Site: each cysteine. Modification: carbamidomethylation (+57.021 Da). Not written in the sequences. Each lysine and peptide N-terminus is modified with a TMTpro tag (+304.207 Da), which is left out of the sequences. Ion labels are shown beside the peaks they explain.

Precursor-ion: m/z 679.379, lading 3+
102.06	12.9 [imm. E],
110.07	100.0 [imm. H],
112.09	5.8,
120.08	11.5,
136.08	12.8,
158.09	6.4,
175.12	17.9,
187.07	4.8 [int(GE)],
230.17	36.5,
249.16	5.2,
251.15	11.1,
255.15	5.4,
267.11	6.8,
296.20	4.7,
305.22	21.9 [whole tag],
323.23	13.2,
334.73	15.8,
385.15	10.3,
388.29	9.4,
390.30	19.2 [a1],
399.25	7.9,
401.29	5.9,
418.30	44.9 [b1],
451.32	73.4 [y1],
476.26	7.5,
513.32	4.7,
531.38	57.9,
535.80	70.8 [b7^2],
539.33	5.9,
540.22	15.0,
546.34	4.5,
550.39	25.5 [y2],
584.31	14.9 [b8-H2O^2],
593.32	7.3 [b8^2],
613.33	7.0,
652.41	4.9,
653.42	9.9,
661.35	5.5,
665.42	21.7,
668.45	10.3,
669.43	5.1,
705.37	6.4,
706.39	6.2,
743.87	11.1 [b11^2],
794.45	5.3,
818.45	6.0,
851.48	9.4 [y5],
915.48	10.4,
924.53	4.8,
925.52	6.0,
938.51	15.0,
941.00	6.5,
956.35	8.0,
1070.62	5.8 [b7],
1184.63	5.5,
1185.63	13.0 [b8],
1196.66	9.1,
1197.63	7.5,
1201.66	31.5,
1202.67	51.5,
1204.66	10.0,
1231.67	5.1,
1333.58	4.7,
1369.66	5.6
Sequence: LSLSHVEDDGEVK
Certainty: 0.85
Close rivals: something else - 0.15
Modified residues: only the fixed ones
Calculated monoisotopic mass: 2035.1083 Da
Share of listed intensity explained: 44%
Backbone bonds with an ion: 5 of 12
From protein: BEN domain-containing protein 5 (Bend5, Q8C6D4)
Location: 95-107
Species: Mus musculus
Precursor neutral mass: 2035.115 Da

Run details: Species of origin: Mus musculus. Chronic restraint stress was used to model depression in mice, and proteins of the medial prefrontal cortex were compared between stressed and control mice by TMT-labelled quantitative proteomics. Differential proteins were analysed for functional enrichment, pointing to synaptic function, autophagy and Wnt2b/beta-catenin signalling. Experimental condition: material: medial prefrontal cortex. Cleavage enzyme: trypsin. Acquisition was done on Orbitrap Fusion Lumos.